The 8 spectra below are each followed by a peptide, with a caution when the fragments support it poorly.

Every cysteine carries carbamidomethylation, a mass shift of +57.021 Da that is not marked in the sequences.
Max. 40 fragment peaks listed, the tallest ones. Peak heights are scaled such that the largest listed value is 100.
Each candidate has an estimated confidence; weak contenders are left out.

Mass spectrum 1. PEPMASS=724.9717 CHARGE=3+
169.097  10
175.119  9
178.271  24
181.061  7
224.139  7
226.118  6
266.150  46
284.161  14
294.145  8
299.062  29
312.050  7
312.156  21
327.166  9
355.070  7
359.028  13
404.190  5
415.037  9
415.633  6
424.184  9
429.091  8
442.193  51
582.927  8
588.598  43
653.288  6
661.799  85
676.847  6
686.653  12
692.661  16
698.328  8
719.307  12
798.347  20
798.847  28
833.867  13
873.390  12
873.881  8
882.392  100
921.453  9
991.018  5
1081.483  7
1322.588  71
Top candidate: no peptide assigned

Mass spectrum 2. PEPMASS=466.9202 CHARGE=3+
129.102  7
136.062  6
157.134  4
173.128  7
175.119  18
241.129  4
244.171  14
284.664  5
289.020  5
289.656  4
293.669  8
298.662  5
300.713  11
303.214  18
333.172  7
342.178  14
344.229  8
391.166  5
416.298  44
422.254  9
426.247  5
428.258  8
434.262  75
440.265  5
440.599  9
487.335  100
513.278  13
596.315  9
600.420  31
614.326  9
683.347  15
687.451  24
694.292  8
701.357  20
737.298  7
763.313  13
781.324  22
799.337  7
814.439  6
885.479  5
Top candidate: TRVS[Phospho]STSLALKR (prob. 0.70); else TRVSS[Phospho]TSLALKR (prob. 0.25)
Localization is not certain.
Identified fragments, assuming the first: y1 at 175.119, b2-NH3 at 241.129, y4++ at 244.171, y5++ at 300.713, y2 at 303.214, y6++ at 344.229, b7-H2O++ at 391.166, y3 at 416.298, b4-H3PO4 at 426.247, parent-H3PO4+++ at 434.262, y4 at 487.335, b5-H3PO4 at 513.278, y5 at 600.420, b6-H3PO4 at 614.326, y6 at 687.451, b6-H2O at 694.292, b7-H3PO4 at 701.357, b7-H2O at 781.324, b7 at 799.337, b8-H3PO4 at 814.439, b9-H3PO4 at 885.479

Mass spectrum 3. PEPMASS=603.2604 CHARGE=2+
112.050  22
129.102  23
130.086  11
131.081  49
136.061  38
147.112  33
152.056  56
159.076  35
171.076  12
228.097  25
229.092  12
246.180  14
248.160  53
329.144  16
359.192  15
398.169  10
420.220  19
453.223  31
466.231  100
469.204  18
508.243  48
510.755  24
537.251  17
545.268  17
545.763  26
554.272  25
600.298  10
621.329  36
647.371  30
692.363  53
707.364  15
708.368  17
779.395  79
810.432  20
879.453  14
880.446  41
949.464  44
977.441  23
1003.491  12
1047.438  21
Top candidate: SAS[Phospho]TSAIMETK (prob. 0.98)
Calculated monoisotopic mass: 1204.5047 Da | Bond coverage: 8 of 10
Identified fragments: y1-H2O at 129.102, y1-NH3 at 130.086, a2 at 131.081, y1 at 147.112, b2 at 159.076, b3-H3PO4 at 228.097, y2 at 248.160, b4-H3PO4 at 329.144, y3-H2O at 359.192, y4 at 508.243, y10-H3PO4++ at 510.755, parent-H3PO4++ at 554.272, b7-H3PO4 at 600.298, y5 at 621.329, y6 at 692.363, y7 at 779.395, y8 at 880.446, y9-H3PO4 at 949.464, y9 at 1047.438

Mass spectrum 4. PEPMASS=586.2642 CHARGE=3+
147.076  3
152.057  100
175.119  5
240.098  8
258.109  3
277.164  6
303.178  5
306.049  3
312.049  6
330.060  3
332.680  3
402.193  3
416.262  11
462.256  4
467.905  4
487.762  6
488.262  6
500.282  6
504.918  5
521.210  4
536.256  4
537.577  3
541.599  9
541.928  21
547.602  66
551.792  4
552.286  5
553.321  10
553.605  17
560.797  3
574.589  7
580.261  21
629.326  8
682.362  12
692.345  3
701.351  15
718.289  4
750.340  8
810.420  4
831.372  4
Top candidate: EQGSHQS[Phospho]LQEHLQR (prob. 0.95)
Calculated monoisotopic mass: 1755.7690 Da | Bond coverage: 8 of 13
Identified fragments: y1 at 175.119, b2-H2O at 240.098, b2 at 258.109, y4++ at 277.164, y2 at 303.178, y5-H2O++ at 332.680, y3 at 416.262, y7++ at 462.256, b5-H2O at 521.210, y4 at 553.321, parent-H3PO4+++ at 553.605, y9-H3PO4++ at 560.797, parent-H2O+++ at 580.261, y10-H3PO4++ at 629.326, y5 at 682.362, y12-H3PO4++ at 701.351, y12++ at 750.340, y6 at 810.420

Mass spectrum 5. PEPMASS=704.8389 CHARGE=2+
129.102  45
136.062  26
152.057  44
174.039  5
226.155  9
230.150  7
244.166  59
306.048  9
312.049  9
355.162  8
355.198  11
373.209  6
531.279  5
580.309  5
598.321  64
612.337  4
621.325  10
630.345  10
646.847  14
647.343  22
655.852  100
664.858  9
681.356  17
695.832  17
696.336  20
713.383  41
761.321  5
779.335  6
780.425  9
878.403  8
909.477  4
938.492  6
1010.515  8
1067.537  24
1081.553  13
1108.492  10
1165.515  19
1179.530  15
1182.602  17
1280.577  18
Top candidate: KTATEVT[Phospho]PQEPK (prob. 0.99)
Calculated monoisotopic mass: 1407.6647 Da | Bond coverage: 8 of 11
Identified fragments: y1-H2O at 129.102, y2-H2O at 226.155, b2 at 230.150, y2 at 244.166, internal-PQE at 355.162, y3-H2O at 355.198, y3 at 373.209, b5 at 531.279, y5-H2O at 580.309, y5 at 598.321, b6-H2O at 612.337, b6 at 630.345, parent-H3PO4++ at 655.852, y6-H3PO4 at 681.356, parent-H2O++ at 695.832, parent-H2O++ iso1 at 696.336, b7-H3PO4 at 713.383, y6-H2O at 761.321, y6 at 779.335, y7-H3PO4 at 780.425, y7 at 878.403, y8-H3PO4 at 909.477, b9-H3PO4 at 938.492, y9-H3PO4 at 1010.515, b10-H3PO4 at 1067.537, y10-H3PO4 at 1081.553, y9 at 1108.492, b10 at 1165.515, y10 at 1179.530, y11-H3PO4 at 1182.602, y11 at 1280.577

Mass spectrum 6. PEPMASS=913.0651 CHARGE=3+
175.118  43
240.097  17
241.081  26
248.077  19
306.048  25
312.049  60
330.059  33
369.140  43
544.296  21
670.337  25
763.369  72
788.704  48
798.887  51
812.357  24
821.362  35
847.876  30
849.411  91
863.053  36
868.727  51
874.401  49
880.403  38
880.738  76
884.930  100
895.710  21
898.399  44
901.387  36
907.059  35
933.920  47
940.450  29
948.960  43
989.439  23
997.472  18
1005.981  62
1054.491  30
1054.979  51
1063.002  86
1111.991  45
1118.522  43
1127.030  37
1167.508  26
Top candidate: EEQQNNQATAGEHDAS[Phospho]ITRSSLDR (prob. 0.40); else EEQQNNQATAGEHDASITRS[Phospho]SLDR (prob. 0.25); else EEQQNNQATAGEHDASITRSS[Phospho]LDR (prob. 0.25); else EEQQNNQATAGEHDASIT[Phospho]RSSLDR (prob. 0.10)
Localization is not certain.
Identified fragments, assuming the first: y1 at 175.118, b2-H2O at 241.081, b3-H2O at 369.140, y10-H3PO4++ at 544.296, y12-H3PO4++ at 670.337, y14-H3PO4++ at 763.369, y15-H3PO4++ at 798.887, y15++ at 847.876, y16-H3PO4++ at 849.411, parent-H3PO4+++ at 880.403, parent-H3PO4+++ iso1 at 880.738, y17-H3PO4++ at 884.930, y16++ at 898.399, parent-H2O+++ at 907.059, y17++ at 933.920, y18-H3PO4++ at 948.960, y18-NH3++ at 989.439, y19-H3PO4++ at 1005.981, y19++ at 1054.979, y20-H3PO4++ at 1063.002, y20++ at 1111.991, y21-H3PO4++ at 1127.030

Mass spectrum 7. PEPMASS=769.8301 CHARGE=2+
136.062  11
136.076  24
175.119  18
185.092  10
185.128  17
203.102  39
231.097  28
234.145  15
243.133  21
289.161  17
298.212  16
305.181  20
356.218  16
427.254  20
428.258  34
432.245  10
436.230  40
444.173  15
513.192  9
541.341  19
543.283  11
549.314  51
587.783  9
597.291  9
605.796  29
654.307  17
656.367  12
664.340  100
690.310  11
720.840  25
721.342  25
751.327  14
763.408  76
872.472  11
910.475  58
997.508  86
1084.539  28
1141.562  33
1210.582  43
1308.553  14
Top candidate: TES[Phospho]GSSFVDLFNR (prob. 0.99)
Calculated monoisotopic mass: 1537.6450 Da | Bond coverage: 11 of 12
Identified fragments: y1 at 175.119, a2 at 203.102, b2 at 231.097, y2 at 289.161, y3 at 436.230, b5-H3PO4 at 444.173, y4 at 549.314, y11-H3PO4++ at 605.796, y5 at 664.340, parent-H3PO4++ at 720.840, parent-H3PO4++ iso1 at 721.342, y6 at 763.408, y7 at 910.475, y8 at 997.508, y9 at 1084.539, y10 at 1141.562, y11-H3PO4 at 1210.582, y11 at 1308.553

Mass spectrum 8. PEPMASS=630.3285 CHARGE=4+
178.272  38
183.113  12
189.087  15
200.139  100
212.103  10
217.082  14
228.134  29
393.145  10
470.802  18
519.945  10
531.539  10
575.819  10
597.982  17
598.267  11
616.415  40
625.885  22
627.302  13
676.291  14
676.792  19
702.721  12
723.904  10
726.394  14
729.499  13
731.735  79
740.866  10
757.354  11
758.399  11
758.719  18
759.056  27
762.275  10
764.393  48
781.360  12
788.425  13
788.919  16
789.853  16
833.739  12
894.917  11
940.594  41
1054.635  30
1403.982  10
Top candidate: none found

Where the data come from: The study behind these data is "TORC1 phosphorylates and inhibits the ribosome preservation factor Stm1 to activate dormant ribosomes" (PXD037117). Organisms in this study: Saccharomyces cerevisiae and Homo sapiens. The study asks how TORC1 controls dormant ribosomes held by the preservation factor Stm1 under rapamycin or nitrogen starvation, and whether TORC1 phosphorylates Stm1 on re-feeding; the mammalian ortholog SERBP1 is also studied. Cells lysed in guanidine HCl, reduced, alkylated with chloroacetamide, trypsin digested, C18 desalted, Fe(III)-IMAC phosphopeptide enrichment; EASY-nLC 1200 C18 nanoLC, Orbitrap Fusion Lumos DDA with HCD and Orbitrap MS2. What were the spectra measured on? Orbitrap Fusion Lumos.